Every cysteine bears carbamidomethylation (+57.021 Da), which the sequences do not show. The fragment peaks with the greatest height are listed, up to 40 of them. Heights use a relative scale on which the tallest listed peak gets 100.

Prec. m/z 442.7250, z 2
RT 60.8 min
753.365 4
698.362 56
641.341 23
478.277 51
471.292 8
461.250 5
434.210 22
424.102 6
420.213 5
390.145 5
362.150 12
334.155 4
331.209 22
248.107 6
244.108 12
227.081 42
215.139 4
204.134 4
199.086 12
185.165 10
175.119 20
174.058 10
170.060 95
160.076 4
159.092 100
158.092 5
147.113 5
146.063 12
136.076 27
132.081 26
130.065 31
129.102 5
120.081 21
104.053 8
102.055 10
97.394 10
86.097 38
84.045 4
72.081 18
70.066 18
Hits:
- WGYFGVR (confidence 99%)
PTMs: none; Theoretical neutral mass: 883.4341 Da; Share of listed intensity explained: 49%; Protein's organism: Porites lobata; Precursor neutral mass: 883.435 Da
Peaks accounted for: 72.081: imm(V), 120.081: imm(F), 136.076: imm(Y), 158.092: y1-NH3, 159.092: imm(W), 175.119: y1, 244.108: b2, 331.209: y3, 434.210: precursor-NH3++, 461.250: y4-NH3, 478.277: y4, 641.341: y5, 698.362: y6

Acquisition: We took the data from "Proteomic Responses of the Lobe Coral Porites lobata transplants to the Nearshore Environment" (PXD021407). Organism of origin: Porites lobata. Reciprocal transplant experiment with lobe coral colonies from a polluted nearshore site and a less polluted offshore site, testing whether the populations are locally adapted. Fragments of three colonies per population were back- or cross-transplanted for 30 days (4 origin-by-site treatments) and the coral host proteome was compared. Experimental condition: material: coral fragment; extract: host S9 post-mitochondrial protein fraction, tryptic digest. Digestion: trypsin. Setup: Q Exactive, HCD.